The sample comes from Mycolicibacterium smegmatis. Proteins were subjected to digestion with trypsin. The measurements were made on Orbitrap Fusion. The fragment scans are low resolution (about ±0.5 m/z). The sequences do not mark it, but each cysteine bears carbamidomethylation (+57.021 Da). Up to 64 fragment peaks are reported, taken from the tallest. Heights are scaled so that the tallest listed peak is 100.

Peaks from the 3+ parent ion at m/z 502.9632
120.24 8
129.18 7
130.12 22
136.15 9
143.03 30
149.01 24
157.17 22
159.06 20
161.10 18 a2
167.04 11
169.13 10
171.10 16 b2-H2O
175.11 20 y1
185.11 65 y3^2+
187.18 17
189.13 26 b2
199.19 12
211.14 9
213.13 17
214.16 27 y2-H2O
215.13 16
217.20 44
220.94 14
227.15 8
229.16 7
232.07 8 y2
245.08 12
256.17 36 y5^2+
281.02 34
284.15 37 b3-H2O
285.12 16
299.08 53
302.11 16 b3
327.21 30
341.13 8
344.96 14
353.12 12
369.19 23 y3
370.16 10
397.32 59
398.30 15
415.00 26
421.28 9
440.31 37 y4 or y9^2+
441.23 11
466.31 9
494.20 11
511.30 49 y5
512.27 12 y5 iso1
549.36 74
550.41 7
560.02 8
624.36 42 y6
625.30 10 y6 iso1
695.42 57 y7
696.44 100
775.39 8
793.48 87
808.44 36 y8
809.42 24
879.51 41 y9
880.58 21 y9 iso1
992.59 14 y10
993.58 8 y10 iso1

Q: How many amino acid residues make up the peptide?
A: Residue count: 16.

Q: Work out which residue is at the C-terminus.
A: Arginine (R).

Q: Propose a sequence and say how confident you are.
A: STIAAALALALAAHGR
Probability: 99%
Competing matches: none found

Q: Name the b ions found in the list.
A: b2 and b3.

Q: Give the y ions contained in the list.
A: y1, y2, y3, y5, y6, y7, y8, y9 and y10.

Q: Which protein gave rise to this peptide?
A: Anion-transporting ATPase (MSMEI_6033, I7FME3), residues 34 to 49.